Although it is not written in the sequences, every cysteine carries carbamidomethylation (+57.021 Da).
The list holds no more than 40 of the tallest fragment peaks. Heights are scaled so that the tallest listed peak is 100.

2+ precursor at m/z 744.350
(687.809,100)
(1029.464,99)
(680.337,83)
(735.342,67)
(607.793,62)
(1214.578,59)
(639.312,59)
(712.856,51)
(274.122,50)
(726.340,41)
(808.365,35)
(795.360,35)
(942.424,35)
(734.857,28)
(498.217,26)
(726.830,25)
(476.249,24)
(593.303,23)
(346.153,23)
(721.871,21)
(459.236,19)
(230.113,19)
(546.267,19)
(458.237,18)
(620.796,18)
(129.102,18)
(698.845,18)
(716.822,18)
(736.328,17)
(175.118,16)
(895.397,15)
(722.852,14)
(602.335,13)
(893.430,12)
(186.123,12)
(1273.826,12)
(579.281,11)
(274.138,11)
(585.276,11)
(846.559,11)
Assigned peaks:
y1 +R 175.118
y5 593.303
y6 +S 680.337
y7 +D 795.360
y8 +F 942.424
y9 +S 1029.464
y10^2 +K 579.281
y11 +G 1214.578
y11^2 607.793
y12^2 +C 687.809
b2 +IC 274.122
b4 +GK 459.236
b5 +S 546.267
b7 +FD 808.365
b8 +S 895.397
precursor-H2O^2 735.342
int GK 186.123
int CGK 346.153
Top hit: ICGKSFDSPSSFR
Confidence in the match: confident, 99%
PTMs: only the fixed ones
Matched intensity: 61%
Precursor neutral mass: 1486.685 Da
Residues the ladder does not order: P9-F12

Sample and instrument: Conditions of this sample: run type: standard. Fragmentation used: HCD. Source: synthetic peptides.